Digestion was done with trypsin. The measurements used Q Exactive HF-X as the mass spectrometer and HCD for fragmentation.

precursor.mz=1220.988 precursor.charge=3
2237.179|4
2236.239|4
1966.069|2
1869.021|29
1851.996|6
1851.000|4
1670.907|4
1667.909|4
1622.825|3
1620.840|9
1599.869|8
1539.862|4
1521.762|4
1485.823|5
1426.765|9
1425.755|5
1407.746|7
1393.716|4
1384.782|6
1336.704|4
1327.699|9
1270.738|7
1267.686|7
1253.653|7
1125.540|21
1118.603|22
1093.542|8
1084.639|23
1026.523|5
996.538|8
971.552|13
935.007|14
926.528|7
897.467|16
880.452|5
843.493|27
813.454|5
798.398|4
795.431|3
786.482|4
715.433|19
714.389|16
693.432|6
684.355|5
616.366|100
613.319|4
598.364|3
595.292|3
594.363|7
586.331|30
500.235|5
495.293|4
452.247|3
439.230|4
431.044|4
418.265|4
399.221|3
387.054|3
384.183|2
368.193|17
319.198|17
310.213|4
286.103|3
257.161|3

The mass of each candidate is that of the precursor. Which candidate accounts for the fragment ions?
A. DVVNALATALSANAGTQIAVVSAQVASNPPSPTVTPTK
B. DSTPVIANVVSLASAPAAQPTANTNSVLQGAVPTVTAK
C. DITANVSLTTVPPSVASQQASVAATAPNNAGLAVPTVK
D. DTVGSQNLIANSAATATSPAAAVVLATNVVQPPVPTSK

Candidate B, DSTPVIANVVSLASAPAAQPTANTNSVLQGAVPTVTAK. The matched b and y ions number 1 for A, 23 for B, 0 for C and 0 for D.

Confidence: 99%
Annotated peaks:
ion	m/z
b3-H2O	286.103
internal PVI	310.213
y3	319.198
internal PAAQ	368.193
internal PTVT	399.221
y4	418.265
internal PVIAN	495.293
b5	500.235
internal PVIANV	594.363
b6	613.319
y6	616.366
b7	684.355
y7	715.433
b8	798.398
y9	843.493
b9	897.467
y19²⁺	935.007
y10	971.552
b10	996.538
y11	1084.639
y23²⁺	1118.603
b13	1267.686
y13	1270.738
b14-H2O	1336.704
y14	1384.782
b15-H2O	1407.746
b15	1425.755
y15	1485.823
y16	1599.869
y17	1670.907
y19-H2O	1851.000
y19-NH3	1851.996
y19	1869.021